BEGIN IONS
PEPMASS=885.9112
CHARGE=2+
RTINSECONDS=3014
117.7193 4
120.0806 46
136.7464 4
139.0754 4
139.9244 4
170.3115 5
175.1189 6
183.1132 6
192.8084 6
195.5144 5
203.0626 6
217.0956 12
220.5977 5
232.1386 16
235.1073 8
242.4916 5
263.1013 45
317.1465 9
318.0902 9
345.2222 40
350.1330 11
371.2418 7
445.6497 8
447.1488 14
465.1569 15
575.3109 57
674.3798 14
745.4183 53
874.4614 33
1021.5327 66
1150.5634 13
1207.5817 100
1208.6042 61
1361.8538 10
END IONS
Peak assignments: {"175.1189": "y1", "232.1386": "y2", "345.2222": "y3", "575.3109": "y5", "674.3798": "y6", "745.4183": "y7", "874.4614": "y8", "1021.5327": "y9", "1150.5634": "y10", "1207.5817": "y11", "263.1013": "b2", "350.1330": "b3", "465.1569": "b4", "447.1488": "b4-H2O", "235.1073": "a2", "318.0902": "int. DSD", "120.0806": "imm F"}
Ranked matches:
#1 FDSDVGEFQ[Deamidated]AVTELGR (99%)
Formula: C77H115N19O29
Calculated monoisotopic mass: 1769.8108 Da
Precursor neutral mass: 1769.808 Da
Order not shown by the fragments: F1-D2, T12-E13

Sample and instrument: The material is from Homo sapiens. Proteolysis was carried out with trypsin. Fragmentation type: HCD.